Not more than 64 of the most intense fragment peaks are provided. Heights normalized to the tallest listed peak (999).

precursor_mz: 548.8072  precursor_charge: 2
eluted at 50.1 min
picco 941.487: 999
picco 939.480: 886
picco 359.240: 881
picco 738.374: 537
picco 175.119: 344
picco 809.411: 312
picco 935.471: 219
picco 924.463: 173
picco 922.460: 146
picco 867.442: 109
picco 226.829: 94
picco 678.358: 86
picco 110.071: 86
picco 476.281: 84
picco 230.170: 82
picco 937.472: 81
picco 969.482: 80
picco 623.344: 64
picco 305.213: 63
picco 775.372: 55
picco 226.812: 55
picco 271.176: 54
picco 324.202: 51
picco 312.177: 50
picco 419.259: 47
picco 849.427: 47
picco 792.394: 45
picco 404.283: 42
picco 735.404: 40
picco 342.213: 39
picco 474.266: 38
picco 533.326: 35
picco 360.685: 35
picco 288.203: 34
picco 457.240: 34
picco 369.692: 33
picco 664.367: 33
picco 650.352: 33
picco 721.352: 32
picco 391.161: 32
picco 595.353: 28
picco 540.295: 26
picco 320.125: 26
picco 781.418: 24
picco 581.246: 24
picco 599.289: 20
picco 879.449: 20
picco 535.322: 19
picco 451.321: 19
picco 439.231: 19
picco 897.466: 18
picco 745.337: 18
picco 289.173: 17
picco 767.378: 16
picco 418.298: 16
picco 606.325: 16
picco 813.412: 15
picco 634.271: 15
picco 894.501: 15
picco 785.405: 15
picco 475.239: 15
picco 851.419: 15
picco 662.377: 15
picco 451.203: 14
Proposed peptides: {"(tmtpro)-NGFDAIR": "60%", "(tmtpro)-NGFDALR": "35%"}
Precursor neutral mass: 1095.600 Da
Peaks accounted for (best match):
175.119: y1
288.203: y2
359.240: y3
474.266: y4
678.358: y6
419.259: b1
476.281: b2
623.344: b3
738.374: b4
809.411: b5
271.176: y2-NH3
342.213: y3-NH3
457.240: y4-NH3
606.325: b3-NH3
721.352: b4-NH3
595.353: a3
781.418: a5
540.295: precursor-NH3^2
320.125: int(GFD)
391.161: int(GFDA)
305.213: whole tag

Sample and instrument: The proteins had been digested by trypsin. Spectra were acquired on Orbitrap Fusion Lumos.